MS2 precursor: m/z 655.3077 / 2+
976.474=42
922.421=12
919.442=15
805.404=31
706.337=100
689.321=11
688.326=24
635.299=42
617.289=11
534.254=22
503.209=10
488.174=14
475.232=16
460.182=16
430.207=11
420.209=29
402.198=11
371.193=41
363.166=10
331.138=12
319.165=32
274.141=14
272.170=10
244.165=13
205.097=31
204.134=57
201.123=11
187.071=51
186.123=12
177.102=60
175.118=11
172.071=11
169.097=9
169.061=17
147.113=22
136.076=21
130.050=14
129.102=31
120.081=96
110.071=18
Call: Q(deam)GFGNVATNTDGK
Confidence: confident, 98%
Modified residues: deamidation on Q1; Chemical formula: C54H84N16O22; Mass error: +4.8 ppm; From protein: Fibrinogen beta chain (FGB, P02675); Residues: 301-313; Protein's organism: Homo sapiens; Precursor neutral mass: 1308.601 Da; Residues the ladder does not order: Q1-G2, T10-D11
Annotated peaks:
- imm F, 120.081
- y1-18, 129.102
- y1, 147.113
- b2-18, 169.061
- int(GN), 172.071
- int(GF-28), 177.102
- y2-18, 186.123
- b2, 187.071
- y2, 204.134
- int(GF), 205.097
- y4-18, 402.198
- y4, 420.209
- b5-17, 488.174
- y5, 534.254
- y6-18, 617.289
- y6, 635.299
- y7-18, 688.326
- y7, 706.337
- y8, 805.404
- y9, 919.442
- y10, 976.474

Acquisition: The sample was obtained from Homo sapiens. Digestion: trypsin. Fragmentation: HCD; instrument: Q Exactive HF.